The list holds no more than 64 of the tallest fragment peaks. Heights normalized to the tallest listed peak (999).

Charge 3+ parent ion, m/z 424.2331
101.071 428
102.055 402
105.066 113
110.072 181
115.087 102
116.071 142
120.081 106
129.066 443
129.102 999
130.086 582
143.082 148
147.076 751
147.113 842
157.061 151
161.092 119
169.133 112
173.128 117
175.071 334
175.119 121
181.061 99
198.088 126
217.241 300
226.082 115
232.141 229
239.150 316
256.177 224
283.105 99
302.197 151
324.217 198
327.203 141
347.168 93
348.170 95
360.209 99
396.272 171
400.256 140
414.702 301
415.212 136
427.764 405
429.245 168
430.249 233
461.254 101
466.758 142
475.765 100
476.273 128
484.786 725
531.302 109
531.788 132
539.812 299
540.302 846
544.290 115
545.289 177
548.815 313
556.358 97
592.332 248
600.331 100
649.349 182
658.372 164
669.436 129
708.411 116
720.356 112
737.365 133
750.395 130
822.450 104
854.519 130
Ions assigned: 101.071 immonium Q | 129.102 y1-H2O | 130.086 y1-NH3 | 147.076 a2 | 147.113 y1 | 157.061 b2-H2O | 175.071 b2 | 400.256 y4 | 427.764 y8++ | 476.273 y9-NH3++ | 484.786 y9++ | 540.302 y10-NH3++ | 548.815 y10++ | 556.358 y5 | 592.332 y11++ | 669.436 y6 | 854.519 y8
Rank 1: SSQNGQLRGPVK (0.99)
Chemical formula: C52H91N19O18
Monoisotopic mass: 1269.6789 Da
Precursor mass error: -1.2 ppm
Explained intensity: 49%
Cleavages seen: 8 of 11
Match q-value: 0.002
Source protein: Probable ATP-dependent RNA helicase DDX6 (Ddx6, P54823)
Precursor neutral mass: 1269.677 Da

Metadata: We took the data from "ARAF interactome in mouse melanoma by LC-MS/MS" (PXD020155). organism=Mus musculus. Experimental condition: strain: NRAS-mutated mouse melanoma cells; material: cultured melanoma cells; medium: HAM F-12 with 10% fetal bovine serum; extract: anti-ARAF immunoprecipitation, on-bead tryptic digest. Digested with trypsin. Run on Q Exactive HF-X, fragmented with HCD.